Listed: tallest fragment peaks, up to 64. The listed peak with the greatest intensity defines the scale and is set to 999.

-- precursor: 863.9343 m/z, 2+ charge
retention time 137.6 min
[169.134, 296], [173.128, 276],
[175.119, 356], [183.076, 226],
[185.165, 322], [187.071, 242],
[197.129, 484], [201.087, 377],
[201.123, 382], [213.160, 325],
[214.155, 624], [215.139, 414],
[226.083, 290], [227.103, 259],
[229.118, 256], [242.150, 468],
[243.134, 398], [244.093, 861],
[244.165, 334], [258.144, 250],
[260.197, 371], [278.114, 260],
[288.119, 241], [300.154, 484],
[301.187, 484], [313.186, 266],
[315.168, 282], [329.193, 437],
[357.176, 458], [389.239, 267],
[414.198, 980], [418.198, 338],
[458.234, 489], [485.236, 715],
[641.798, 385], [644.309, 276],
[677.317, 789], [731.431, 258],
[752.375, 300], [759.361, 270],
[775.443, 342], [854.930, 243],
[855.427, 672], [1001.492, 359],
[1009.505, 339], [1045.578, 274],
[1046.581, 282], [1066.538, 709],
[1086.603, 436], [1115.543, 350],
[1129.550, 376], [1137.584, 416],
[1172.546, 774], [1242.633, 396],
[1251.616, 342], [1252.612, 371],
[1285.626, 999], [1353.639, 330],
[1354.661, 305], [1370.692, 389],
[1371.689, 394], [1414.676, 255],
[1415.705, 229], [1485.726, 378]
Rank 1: QIAYNAGYDGSVVLEK
Confidence in the match: 0.98
Theoretical neutral mass: 1725.8574 Da
Precursor mass error: -1.9 ppm
Organism: Aquifex aeolicus
Neutral mass: 1725.854 Da
Residues the ladder does not order: Q1-I2, Y8-D9, G10-V13, L14-K16
Fragment matches: [(389.239, "y3"), (731.431, "y7"), (1009.505, "y9"), (1066.538, "y10"), (1137.584, "y11"), (1251.616, "y12"), (1414.676, "y13"), (1485.726, "y14"), (242.150, "b2"), (313.186, "b3"), (258.144, "y2-H2O"), (458.234, "b4-H2O"), (644.309, "b6-NH3"), (214.155, "a2"), (854.930, "precursor-H2O++"), (855.427, "precursor-NH3++"), (1252.612, "y12 13C")]

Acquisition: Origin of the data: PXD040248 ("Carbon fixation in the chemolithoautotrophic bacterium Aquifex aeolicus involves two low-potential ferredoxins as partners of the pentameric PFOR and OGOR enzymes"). The biological source of the sample is Aquifex aeolicus. Conditions of this sample: strain: VF5; material: cells; medium: SME mineral medium with thiosulfate under H2/CO2; time: late exponential phase; extract: total protein extract (5% SDS), S-Trap digestion. Digested with trypsin. Spectra from Q Exactive, fragmentation method HCD.